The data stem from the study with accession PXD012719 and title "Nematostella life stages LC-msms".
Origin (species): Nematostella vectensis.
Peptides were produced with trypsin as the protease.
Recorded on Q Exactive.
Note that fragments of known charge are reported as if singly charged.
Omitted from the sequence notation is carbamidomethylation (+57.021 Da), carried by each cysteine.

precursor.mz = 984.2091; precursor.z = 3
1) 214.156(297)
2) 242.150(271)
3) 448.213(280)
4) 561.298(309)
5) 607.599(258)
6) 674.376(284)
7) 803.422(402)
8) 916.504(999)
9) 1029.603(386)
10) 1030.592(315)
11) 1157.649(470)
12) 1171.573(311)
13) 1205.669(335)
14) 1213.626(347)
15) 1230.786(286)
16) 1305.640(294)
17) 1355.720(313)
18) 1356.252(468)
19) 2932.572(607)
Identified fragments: [(448.213, "y4"), (561.298, "y5 +I"), (674.376, "y6 +I"), (803.422, "y7 +E"), (916.504, "y8 +L"), (1029.603, "y9 +L"), (1157.649, "y10 +Q"), (1205.669, "y21++"), (242.150, "b2 +QI"), (214.156, "a2")]
Sequences that fit:
1. QIGEIEEDLRDGVLLLQLLEIISGER (0.90)
Modifications: none; Chemical formula: C129H220N34O44; Monoisotopic mass: 2949.6023 Da; Precursor mass error: +1.1 ppm; Cleavages seen: 9 of 25; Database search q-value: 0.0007; Observed mass: 2949.605 Da